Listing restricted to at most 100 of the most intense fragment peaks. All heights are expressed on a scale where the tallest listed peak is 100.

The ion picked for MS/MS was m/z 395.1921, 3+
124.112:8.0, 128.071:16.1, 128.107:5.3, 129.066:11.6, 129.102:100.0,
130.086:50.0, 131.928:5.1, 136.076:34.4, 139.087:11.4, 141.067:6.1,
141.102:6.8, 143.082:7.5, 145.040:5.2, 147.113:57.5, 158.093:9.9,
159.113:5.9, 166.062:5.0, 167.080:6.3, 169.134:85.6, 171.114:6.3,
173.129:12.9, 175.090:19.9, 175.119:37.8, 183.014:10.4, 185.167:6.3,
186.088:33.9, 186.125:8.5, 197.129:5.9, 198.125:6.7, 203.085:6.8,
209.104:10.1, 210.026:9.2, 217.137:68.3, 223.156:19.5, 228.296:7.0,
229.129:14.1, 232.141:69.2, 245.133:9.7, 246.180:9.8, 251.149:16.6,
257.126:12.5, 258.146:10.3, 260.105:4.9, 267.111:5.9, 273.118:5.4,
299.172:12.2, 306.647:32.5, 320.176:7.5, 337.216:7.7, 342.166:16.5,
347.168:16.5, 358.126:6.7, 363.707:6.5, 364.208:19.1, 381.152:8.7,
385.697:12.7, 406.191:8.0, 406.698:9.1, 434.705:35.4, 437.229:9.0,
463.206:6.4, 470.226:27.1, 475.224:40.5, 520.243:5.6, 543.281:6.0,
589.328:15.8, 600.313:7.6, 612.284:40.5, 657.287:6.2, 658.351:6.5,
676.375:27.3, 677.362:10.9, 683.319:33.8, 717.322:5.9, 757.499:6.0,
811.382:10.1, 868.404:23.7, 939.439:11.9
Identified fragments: 175.119: y1; 232.141: y2; 347.168: y3; 475.224: y4; 612.284: y5; 306.647: y5 2+; 683.319: y6; 342.166: y6 2+; 811.382: y8; 406.191: y8 2+; 868.404: y9; 434.705: y9 2+; 939.439: y10; 470.226: y10 2+; 245.133: b2; 158.093: y1-NH3; 217.137: a2; 186.088: internal-AGG; 257.126: internal-AGGA; 260.105: internal-MAG; 381.152: internal-HQD
Best hit: IMAGGAAHQDGR
Reliability: very high, 99%
Mods: none
Precursor mass error: -1.6 ppm
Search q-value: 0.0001
Stretches of unproven order: I1-M2, G5-A6

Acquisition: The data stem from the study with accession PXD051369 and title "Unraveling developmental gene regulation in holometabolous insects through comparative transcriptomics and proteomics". Species of origin: Bombyx mori. Sample details: material: whole animal; time: egg, freshly laid (white); stage: egg. The proteins had been digested by trypsin. Fragmentation was carried out by HCD, with Orbitrap Exploris 480 as the instrument.